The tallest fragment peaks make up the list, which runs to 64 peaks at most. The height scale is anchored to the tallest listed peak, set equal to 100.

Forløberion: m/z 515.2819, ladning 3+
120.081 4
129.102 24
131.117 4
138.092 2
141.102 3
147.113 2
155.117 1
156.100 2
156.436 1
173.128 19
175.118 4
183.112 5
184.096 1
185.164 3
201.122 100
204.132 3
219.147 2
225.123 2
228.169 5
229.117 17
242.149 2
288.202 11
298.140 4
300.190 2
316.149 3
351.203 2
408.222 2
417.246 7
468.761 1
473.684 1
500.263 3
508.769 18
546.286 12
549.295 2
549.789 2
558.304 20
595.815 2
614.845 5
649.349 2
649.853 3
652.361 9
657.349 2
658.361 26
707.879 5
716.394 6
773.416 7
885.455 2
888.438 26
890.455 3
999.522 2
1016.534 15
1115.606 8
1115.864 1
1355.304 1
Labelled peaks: a2+ 201.122, y7+ 888.438, y11++ 658.361, y9++ 558.304, y8++ 508.769, b2+ 229.117, y8+ 1016.534, y4+ 546.286, y2+ 288.202, y9+ 1115.606, y6+ 773.416, y3+ 417.246, y10++ 614.845, VK internal 228.169, y1+ 175.118, b3-H2O+ 298.140, y8-NH3++ 500.263, b3+ 316.149, y11-NH3++ 649.853, y9-H2O++ 549.295, SIV internal 300.190, y9-NH3++ 549.789
Putative peptide: DLSIVKDNLEELR, probability 0.99
PTMs: none
Precursor error: -0.9 ppm
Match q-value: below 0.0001
Protein match: Dicer-related helicase (drh-1, G5EDI8)
Position in protein: 499-511
Observed mass: 1542.824 Da

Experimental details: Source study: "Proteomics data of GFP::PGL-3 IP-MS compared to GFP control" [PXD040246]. The sample under study is from Caenorhabditis elegans. The sample: material: embryos; treatment: heat stress (26 °C); extract: GFP-Trap immunoprecipitation. Digestion: trypsin. Instrument = Orbitrap Exploris 480; fragmentation = HCD.